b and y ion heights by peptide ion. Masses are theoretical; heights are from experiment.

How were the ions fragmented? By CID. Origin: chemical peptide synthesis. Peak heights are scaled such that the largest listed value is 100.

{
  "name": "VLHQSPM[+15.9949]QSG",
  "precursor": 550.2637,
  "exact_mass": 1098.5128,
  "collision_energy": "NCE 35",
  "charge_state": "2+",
  "masses": [163.071,213.160,291.130,350.219,405.202,438.165,469.232,478.277,500.729,512.748,535.218,565.309,622.250,662.362,750.309,809.397,887.368,937.456],
  "heights": [1,1,4,5,6,3,43,9,11,100,24,26,7,2,15,19,4,13],
  "assignment": ["y2","b2","y3","b3","b7^2+","y4","b8^2+","b4","y9^2+","b9^2+","y5","b5","y6","b6","y7","b7","y8","b8"]
}

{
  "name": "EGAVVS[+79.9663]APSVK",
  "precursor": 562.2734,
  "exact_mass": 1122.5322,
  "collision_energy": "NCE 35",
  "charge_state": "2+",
  "masses": [187.071,246.181,258.108,333.213,357.177,384.189,430.266,433.723,456.245,469.241,497.752,501.303,668.302,694.281,767.370,866.438,878.366,937.475,977.434],
  "heights": [2,3,10,3,14,5,37,13,10,9,4,14,100,2,76,12,1,2,3],
  "assignment": ["b2","y2","b3","y3","b4","y7^2+","y4","y8^2+","b5","y9^2+","y10^2+","y5","y6","b7","y7","y8","b9","y9","b10"]
}

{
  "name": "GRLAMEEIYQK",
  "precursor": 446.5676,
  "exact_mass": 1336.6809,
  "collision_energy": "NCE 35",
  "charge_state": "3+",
  "masses": [147.113,199.629,214.130,265.149,275.171,276.163,327.214,329.671,340.684,394.192,398.251,405.206,438.235,450.734,470.726,506.244,529.292,532.266,551.319,596.295,640.837,658.334,680.361,787.377,809.404,900.461],
  "heights": [7,1,2,14,7,13,3,32,9,30,11,9,100,3,2,1,18,14,33,43,3,13,24,14,7,2],
  "assignment": ["y1","b4^2+","b2","b5^2+","y2","y4^2+","b3","b6^2+","y5^2+","b7^2+","b4","y6^2+","y3","b8^2+","y7^2+","y8^2+","b5","b9^2+","y4","b10^2+","y10^2+","b6","y5","b7","y6","b8"]
}

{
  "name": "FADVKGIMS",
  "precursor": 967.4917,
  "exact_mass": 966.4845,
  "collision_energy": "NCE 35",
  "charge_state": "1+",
  "masses": [334.140,433.208,535.291,561.303,618.325,634.359,731.409,749.386,862.449],
  "heights": [10,10,13,7,9,21,82,6,100],
  "assignment": ["b3","b4","y5","b5","b6","y6","b7","y7","b8"]
}

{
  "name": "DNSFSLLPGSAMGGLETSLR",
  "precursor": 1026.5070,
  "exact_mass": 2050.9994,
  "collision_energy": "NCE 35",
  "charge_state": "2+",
  "masses": [605.325,664.294,775.431,777.378,832.452,868.456,911.972,963.493,1034.530,1089.521,1121.562,1178.583,1220.562,1275.636,1277.583,1388.720,1447.689,1501.804,1588.836],
  "heights": [1,2,2,9,5,1,1,4,2,2,1,2,3,100,2,12,2,2,1],
  "assignment": ["y5","b6","y7","b7","y8","y17^2+","y18^2+","y9","y10","b11","y11","y12","b12","y13","b13","y14","b15","y15","y16"]
}

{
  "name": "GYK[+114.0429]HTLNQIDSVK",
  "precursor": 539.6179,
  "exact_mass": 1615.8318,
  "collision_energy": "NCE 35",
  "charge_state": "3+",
  "masses": [221.092,246.181,333.213,345.195,351.172,402.217,407.714,448.240,458.759,463.230,464.735,509.282,528.765,561.324,577.812,585.307,600.289,642.820,689.383,698.881,701.337,735.870,780.412,803.426,814.421,916.510,928.464],
  "heights": [9,3,36,12,9,21,67,70,18,21,52,27,88,100,27,30,18,58,70,85,15,27,12,91,21,6,3],
  "assignment": ["b2","y2","y3","y6^2+","b5^2+","y7^2+","b6^2+","y4","y8^2+","b3","b7^2+","y9^2+","b8^2+","y5","y10^2+","b9^2+","b4","b10^2+","y6","y11^2+","b5","b12^2+","y12^2+","y7","b6","y8","b7"]
}

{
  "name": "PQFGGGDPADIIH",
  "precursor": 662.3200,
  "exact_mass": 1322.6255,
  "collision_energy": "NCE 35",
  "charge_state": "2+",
  "masses": [226.119,269.161,373.187,382.245,419.209,430.208,447.719,476.230,487.230,497.272,544.251,549.764,568.309,613.794,665.362,756.331,780.389,827.368,837.410,894.432,942.395,951.453,1055.479,1098.521,1168.563],
  "heights": [28,13,17,19,3,9,12,18,6,11,10,23,8,14,8,8,12,11,10,19,33,55,18,100,67],
  "assignment": ["b2","y2","b3","y3","y8^2+","b4","y9^2+","y10^2+","b5","y4","b6","y11^2+","y5","y12^2+","y6","b8","y7","b9","y8","y9","b10","y10","b11","y11","b12"]
}